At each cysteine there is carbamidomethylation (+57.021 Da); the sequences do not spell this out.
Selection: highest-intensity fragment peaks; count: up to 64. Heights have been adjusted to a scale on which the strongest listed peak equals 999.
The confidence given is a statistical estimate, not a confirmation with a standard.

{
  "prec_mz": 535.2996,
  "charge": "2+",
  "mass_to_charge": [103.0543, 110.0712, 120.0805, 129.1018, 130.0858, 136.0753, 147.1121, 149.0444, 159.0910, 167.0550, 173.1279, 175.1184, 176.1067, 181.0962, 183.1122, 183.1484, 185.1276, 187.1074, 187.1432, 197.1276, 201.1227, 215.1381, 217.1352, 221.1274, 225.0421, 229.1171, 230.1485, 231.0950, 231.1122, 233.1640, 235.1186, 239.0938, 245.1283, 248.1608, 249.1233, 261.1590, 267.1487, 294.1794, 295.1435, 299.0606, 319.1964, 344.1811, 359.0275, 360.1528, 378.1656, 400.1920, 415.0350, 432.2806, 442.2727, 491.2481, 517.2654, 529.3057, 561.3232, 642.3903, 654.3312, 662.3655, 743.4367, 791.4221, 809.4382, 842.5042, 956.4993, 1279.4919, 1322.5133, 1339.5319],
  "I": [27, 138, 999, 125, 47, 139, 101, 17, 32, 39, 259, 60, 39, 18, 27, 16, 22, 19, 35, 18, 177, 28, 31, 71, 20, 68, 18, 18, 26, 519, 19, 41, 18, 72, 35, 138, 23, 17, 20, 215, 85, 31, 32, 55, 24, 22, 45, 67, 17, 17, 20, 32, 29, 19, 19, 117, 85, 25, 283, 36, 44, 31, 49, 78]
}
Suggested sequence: LFFTELATK, 0.99
Elemental formula: C52H80N10O14
Monoisotopic mass: 1068.5855 Da
Share of listed intensity explained: 60%
Bond coverage: 8 of 8
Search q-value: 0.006
Protein match: Condensin complex subunit 1 (DASC09_003180, A0AAV5QE15)
Position in protein: 1015-1023
Order taken from the database: none
Fragment matches: y1 = 147.11, y2 = 248.16, y3 = 319.20, y4 = 432.28, y5 = 561.32, y6 = 662.37, y7 = 809.44, y8 = 956.50, b2 = 261.16, y1-H2O = 129.10, y1-NH3 = 130.09, y2-H2O = 230.15, y7-H2O = 791.42, a2 = 233.16, int LA = 185.13, int FT-CO = 221.13, int TE = 231.10, int FT-H2O = 231.11, int FT = 249.12, int FF-CO = 267.15, int FF = 295.14, int TEL = 344.18, int FTE-H2O = 360.15, int FTE = 378.17, int FTEL = 491.25, imm(F) = 120.08

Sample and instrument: Source species: Saccharomycopsis capsularis. Sample details: strain: NRRL Y-17639; genotype: tRNA-Leu(CAG) deletion; material: cells; treatment: sporulation condition; medium: YM agar; time: 24 days at 25 °C. Digested with trypsin. The measurements were made on Q Exactive. Note that fragments of known charge are reported as if singly charged.